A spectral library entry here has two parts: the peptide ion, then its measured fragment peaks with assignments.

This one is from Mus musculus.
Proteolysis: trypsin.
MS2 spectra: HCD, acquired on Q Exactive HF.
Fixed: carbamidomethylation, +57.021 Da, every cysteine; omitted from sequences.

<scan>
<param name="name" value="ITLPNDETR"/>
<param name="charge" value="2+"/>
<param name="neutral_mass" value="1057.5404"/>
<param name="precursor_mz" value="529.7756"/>
<mz>120.0808 129.1021 130.0862 136.0754 142.1223 147.1124 158.0921 159.0912 173.1281 175.1187 183.1123 187.1437 189.0861 197.1281 201.1228 212.1022 215.1386 217.0809 255.1446 260.1964 272.1723 276.1658 310.2118 366.1687 400.2728 405.2073 520.2272 554.3013 632.3365 634.2766 642.3932 643.3955 714.3018 731.3298 745.4178 828.4735 829.4749 830.4512 844.4116 945.4606</mz>
<intensity>11 25 9 20 7 14 5 23 5 25 10 32 5 36 22 5 20 7 12 5 13 15 7 32 5 11 6 7 5 17 9 10 7 100 6 5 15 4 25 18</intensity>
<ion>"" "" "" "" "" "" "y1-NH3" "" "" "y1" "" "a2" "" "b2-H2O" "" "int. PN" "b2" "" "" "" "" "y2" "b3-H2O" "y6++" "" "y3" "" "" "" "y5" "" "" "y6-NH3" "y6" "" "" "" "" "y7" "y8"</ion>
</scan>
ID confidence: 99%

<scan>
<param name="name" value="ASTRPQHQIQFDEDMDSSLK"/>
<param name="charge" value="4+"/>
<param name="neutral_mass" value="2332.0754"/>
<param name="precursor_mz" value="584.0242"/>
<mz>120.0808 129.1021 130.0862 136.0756 147.1125 159.0918 175.1187 176.1066 203.1006 221.1279 230.1124 231.1163 234.1446 244.0933 245.0749 249.1228 260.1965 295.1836 389.7007 398.2138 434.2599 445.2785 453.7295 496.2755 510.2750 518.7855 549.2871 574.3060 575.7947 662.3285 673.3833 676.3071 680.3251 705.3500 778.3960 788.4149 795.3511 906.4336 917.4547 1018.5037</mz>
<intensity>100 23 15 19 25 6 11 40 5 41 5 13 5 5 6 13 10 5 5 11 16 6 35 7 16 5 24 31 5 6 10 6 12 10 13 19 11 9 31 13</intensity>
<ion>"Imm-F" "y1-H2O" "y1-NH3" "" "y1" "" "" "" "" "" "" "" "" "" "int. DE" "" "y2" "" "b7++" "b4-H2O" "y4" "" "b8++" "" "b9++" "" "y5" "b10++" "" "" "" "" "y6" "b12++" "b7" "" "y7" "" "" ""</ion>
</scan>
ID confidence: 99%

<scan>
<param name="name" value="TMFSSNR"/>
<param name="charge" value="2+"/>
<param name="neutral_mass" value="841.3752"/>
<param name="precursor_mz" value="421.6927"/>
<mz>120.0805 129.1018 130.0859 136.0751 141.1012 143.1175 147.1122 153.1012 157.0965 158.0899 171.1124 175.1184 183.1485 205.0997 233.0936 235.1423 240.1335 251.1201 255.1077 272.1336 278.1638 292.1516 376.1918 399.2332 399.6648 458.2685 463.2235 468.2543 469.2407 486.2651 583.3121 592.2787 593.2641 610.2914 631.3511 641.3566 651.3762 668.4069 696.4006 741.3309</mz>
<intensity>28 57 50 40 5 4 39 4 100 10 4 28 10 54 10 9 4 4 4 6 5 4 5 14 6 8 34 14 4 74 5 7 7 89 4 4 4 39 20 5</intensity>
<ion>"Imm-F" "" "" "" "" "" "" "" "" "y1-NH3" "" "y1" "" "a2" "b2" "" "" "" "" "y2-NH3" "" "" "y3" "" "" "" "y4" "" "" "" "" "y5-H2O" "y5-NH3" "y5" "" "" "" "" "" "y6"</ion>
</scan>
ID confidence: 99%

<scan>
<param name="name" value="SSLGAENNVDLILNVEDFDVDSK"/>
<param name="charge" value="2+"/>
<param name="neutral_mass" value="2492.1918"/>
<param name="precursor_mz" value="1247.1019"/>
<mz>129.1019 147.1120 175.1182 228.1334 234.1436 270.1436 349.1702 438.1973 448.2392 527.2408 563.2654 568.2343 606.2788 617.3207 710.3326 720.2875 756.3141 773.3392 801.4371 825.3583 855.3817 872.4100 916.4720 936.3890 954.4011 1029.5562 1047.4647 1053.4698 1158.5913 1167.5153 1280.5956 1393.6810 1501.7151 1506.7529 1621.7898 1664.7976 1720.8661 1721.8420 1834.8932 1931.9294</mz>
<intensity>17 14 14 11 50 15 49 12 42 12 41 12 13 12 50 14 17 13 14 44 14 15 15 14 52 12 11 33 19 56 100 43 12 21 56 15 16 11 13 13</intensity>
<ion>"y1-H2O" "y1" "" "int. LN" "y2" "b3-H2O" "y3" "" "y4" "b6-H2O" "y5" "" "" "" "y6" "" "b8-NH3" "b8" "" "y7" "b9-NH3" "b9" "" "y8-H2O" "y8" "" "" "y9" "" "y10" "y11" "y12" "" "y13" "y14" "" "y15" "" "y16" "y17-NH3"</ion>
</scan>
ID confidence: 99%

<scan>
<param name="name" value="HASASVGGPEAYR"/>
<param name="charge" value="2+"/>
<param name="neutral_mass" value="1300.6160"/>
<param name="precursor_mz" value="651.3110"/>
<mz>120.0807 129.1019 130.0860 136.0753 136.0869 147.1124 158.0917 164.0817 171.1132 175.1186 181.1077 201.1229 209.1027 226.1185 229.1281 244.1651 248.1134 270.1810 293.1122 294.1808 295.1838 296.1337 338.0906 342.2139 357.1759 359.2384 406.1928 409.2180 410.2114 633.3230 642.3118 748.4146 749.3528 835.3905 935.4563 1006.4883 1071.5176 1075.5129 1093.5244 1164.5632</mz>
<intensity>9 70 18 23 13 31 15 10 12 76 51 10 100 14 10 9 13 9 28 12 14 10 11 11 12 20 13 19 11 30 10 16 25 11 20 20 17 9 87 39</intensity>
<ion>"" "" "" "Imm-Y" "" "" "y1-NH3" "" "" "y1" "a2" "" "b2" "" "" "" "" "" "" "" "" "b3" "" "" "" "" "" "y3" "" "" "precursor-H2O++" "" "y7" "" "y9" "y10" "" "y11-H2O" "y11" "y12"</ion>
</scan>
ID confidence: 99%